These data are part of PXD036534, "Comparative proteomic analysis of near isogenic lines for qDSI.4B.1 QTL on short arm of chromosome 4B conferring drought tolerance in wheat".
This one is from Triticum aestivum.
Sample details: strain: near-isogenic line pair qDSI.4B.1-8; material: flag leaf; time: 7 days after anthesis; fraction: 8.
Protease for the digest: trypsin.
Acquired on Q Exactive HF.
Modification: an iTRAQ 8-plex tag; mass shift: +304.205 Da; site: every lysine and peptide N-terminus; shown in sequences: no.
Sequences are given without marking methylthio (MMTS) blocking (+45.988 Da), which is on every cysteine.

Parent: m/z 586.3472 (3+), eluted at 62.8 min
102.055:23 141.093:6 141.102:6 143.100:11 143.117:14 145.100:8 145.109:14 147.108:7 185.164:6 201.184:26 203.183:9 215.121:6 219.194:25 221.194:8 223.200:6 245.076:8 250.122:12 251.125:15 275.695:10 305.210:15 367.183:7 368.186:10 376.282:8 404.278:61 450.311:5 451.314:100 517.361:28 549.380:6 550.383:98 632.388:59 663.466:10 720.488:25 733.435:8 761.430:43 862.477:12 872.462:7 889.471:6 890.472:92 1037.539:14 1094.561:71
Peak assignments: immonium E at 102.055 | int. DE at 245.076 | y(2)^2+ at 275.695 | whole tag at 305.210 | a(1) at 376.282 | b(1) at 404.278 | y(1) at 451.314 | b(2) at 517.361 | y(2) at 550.383 | b(3) at 632.388 | y(3) at 663.466 | y(4) at 720.488 | a(4) at 733.435 | b(4) at 761.430 | a(5) at 862.477 | b(5)-H2O at 872.462 | b(5) at 890.472 | b(6) at 1037.539 | b(7) at 1094.561
Match: VLDEEFGIVK 99%
Modifications: only the fixed ones | Molecular formula: C67[13C]14H133N17[15N]2O23 | Backbone bonds with an ion: 9 of 9 | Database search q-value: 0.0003 | Precursor neutral mass: 1756.020 Da